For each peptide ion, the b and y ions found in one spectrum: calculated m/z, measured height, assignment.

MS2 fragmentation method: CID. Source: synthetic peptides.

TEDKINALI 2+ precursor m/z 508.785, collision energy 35
231.098 (24) "b2"; 245.186 (21) "y2"; 316.223 (3) "y3"; 346.124 (3) "b3"; 351.177 (1) "b6++"; 386.695 (20) "b7++"; 393.740 (2) "y7++"; 430.266 (9) "y4"
443.237 (100) "b8++"; 458.261 (2) "y8++"; 474.219 (8) "b4"; 543.350 (2) "y5"; 587.304 (8) "b5"; 671.445 (4) "y6"; 701.346 (9) "b6"; 772.384 (66) "b7"
786.472 (60) "y7"; 885.468 (54) "b8"

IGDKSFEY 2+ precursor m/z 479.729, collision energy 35
171.113 (5) "b2"; 182.081 (43) "y1"; 286.140 (2) "b3"; 311.124 (4) "y2"; 389.193 (15) "b7++"; 414.235 (3) "b4"; 458.192 (2) "y3"; 501.267 (2) "b5"
545.224 (1) "y4"; 648.335 (12) "b6"; 673.319 (3) "y5"; 777.378 (100) "b7"; 788.346 (17) "y6"; 845.368 (27) "y7"

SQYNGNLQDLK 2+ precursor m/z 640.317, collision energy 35
216.098 (35) "b2"; 260.197 (14) "y2"; 375.224 (21) "y3"; 379.161 (15) "b3"; 493.204 (11) "b4"; 503.282 (22) "y4"; 532.772 (17) "y9++"; 550.226 (4) "b5"
596.801 (5) "y10++"; 616.366 (15) "y5"; 664.269 (3) "b6"; 730.409 (8) "y6"; 777.353 (7) "b7"; 787.431 (32) "y7"; 901.474 (46) "y8"; 905.411 (5) "b8"
1020.438 (13) "b9"; 1064.537 (100) "y9"; 1133.522 (7) "b10"

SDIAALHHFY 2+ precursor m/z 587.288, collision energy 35
182.081 (11) "y1"; 203.066 (2) "b2"; 316.150 (23) "b3"; 329.150 (23) "y2"; 358.679 (4) "y5++"; 387.187 (14) "b4"; 394.198 (4) "y6++"; 423.217 (14) "b8++"
429.716 (30) "y7++"; 458.225 (20) "b5"; 466.208 (29) "y3"; 486.259 (100) "y8++"; 496.751 (77) "b9++"; 543.772 (9) "y9++"; 571.309 (12) "b6"; 603.267 (30) "y4"
708.367 (16) "b7"; 716.352 (37) "y5"; 787.389 (61) "y6"; 845.426 (45) "b8"; 858.426 (55) "y7"; 971.510 (6) "y8"; 992.495 (12) "b9"

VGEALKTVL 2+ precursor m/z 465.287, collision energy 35
132.102 (4) "y1"; 157.097 (9) "b2"; 231.170 (6) "y2"; 286.140 (14) "b3"; 287.202 (2) "y5++"; 332.218 (7) "y3"; 350.205 (2) "b7++"; 357.177 (21) "b4"
387.242 (13) "y7++"; 399.740 (25) "b8++"; 415.753 (5) "y8++"; 460.313 (16) "y4"; 470.261 (9) "b5"; 573.397 (31) "y5"; 598.356 (10) "b6"; 644.434 (30) "y6"
699.404 (17) "b7"; 773.477 (14) "y7"; 798.472 (100) "b8"; 830.498 (16) "y8"

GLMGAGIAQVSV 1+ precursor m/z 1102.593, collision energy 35
430.212 (2) "b5"; 487.233 (2) "b6"; 503.282 (2) "y5"; 600.317 (13) "b7"; 671.354 (12) "b8"; 673.388 (3) "y7"; 744.425 (2) "y8"; 799.413 (18) "b9"
801.446 (9) "y9"; 898.482 (100) "b10"; 932.487 (13) "y10"; 985.514 (36) "b11"